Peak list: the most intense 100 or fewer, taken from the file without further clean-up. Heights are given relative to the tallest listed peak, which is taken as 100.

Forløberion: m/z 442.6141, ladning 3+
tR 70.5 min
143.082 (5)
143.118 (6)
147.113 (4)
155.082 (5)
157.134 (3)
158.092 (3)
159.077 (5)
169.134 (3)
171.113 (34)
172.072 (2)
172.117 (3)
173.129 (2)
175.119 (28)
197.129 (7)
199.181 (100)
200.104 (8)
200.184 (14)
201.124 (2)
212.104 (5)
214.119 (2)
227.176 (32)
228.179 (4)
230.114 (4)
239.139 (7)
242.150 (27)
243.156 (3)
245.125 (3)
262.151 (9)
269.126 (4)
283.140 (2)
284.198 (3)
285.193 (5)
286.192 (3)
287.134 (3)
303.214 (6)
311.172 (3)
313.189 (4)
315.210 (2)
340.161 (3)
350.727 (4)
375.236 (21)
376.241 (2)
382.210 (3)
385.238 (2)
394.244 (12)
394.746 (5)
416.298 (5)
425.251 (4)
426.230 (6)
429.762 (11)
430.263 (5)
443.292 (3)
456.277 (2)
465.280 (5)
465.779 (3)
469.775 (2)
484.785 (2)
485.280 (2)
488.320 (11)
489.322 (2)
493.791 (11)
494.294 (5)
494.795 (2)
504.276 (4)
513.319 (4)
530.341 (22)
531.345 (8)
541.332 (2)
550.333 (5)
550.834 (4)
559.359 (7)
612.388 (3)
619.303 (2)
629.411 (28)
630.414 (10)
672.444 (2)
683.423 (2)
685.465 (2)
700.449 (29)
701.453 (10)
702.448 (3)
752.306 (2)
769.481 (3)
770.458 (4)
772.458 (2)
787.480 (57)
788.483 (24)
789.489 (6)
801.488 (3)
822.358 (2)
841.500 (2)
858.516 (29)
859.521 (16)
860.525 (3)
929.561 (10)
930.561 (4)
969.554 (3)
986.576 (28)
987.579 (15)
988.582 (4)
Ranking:
1. IILGAASAVNLKR (confident, 99%)
Formula: C59H108N18O16
Organism: Bombyx mori
Measured neutral mass: 1324.820 Da
Peaks accounted for: y1 = 175.119, y2 = 303.214, y3 = 416.298, y4 = 530.341, y5 = 629.411, y5²⁺ = 315.210, y6 = 700.449, y6²⁺ = 350.727, y7 = 787.480, y7²⁺ = 394.244, y8 = 858.516, y8²⁺ = 429.762, y9 = 929.561, y9²⁺ = 465.280, y10 = 986.576, y10²⁺ = 493.791, y11²⁺ = 550.333, b2 = 227.176, y1-NH3 = 158.092, y4-NH3 = 513.319, y5-NH3 = 612.388, y6-NH3 = 683.423, y7-NH3 = 770.458, y7-H2O²⁺ = 385.238, y9-H2O²⁺ = 456.277, y10-NH3 = 969.554, y10-H2O²⁺ = 484.785, y10-NH3²⁺ = 485.280, y11-H2O²⁺ = 541.332, a2 = 199.181, int(AA) = 143.082, int(LG-CO) = 143.118, int(AS) = 159.077, int(LG) = 171.113, int(GAA) = 200.104, int(AAS-H2O) = 212.104, int(VN) = 214.119, int(AAS) = 230.114, int(LGA) = 242.150, int(ILG) = 284.198, int(GAAS) = 287.134, int(LGAA) = 313.189, int(LG) isotope = 172.117, a2 isotope = 200.184, b2 isotope = 228.179, int(LGA) isotope = 243.156, y7²⁺ isotope = 394.746, y8²⁺ isotope = 430.263, y9²⁺ isotope = 465.779, y10²⁺ isotope = 494.294, y10²⁺ 2nd isotope = 494.795, y4 isotope = 531.345, y11²⁺ isotope = 550.834, y5 isotope = 630.414, y6 isotope = 701.453, y7 isotope = 788.483, y7 2nd isotope = 789.489, y8 isotope = 859.521, y8 2nd isotope = 860.525, y9 isotope = 930.561, y10 isotope = 987.579, y10 2nd isotope = 988.582

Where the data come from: Origin (species): Bombyx mori. Recorded for this sample: material: whole animal; time: egg, freshly laid (white); stage: egg. Digestion: trypsin. Fragment spectra were generated by HCD and measured on Orbitrap Exploris 480.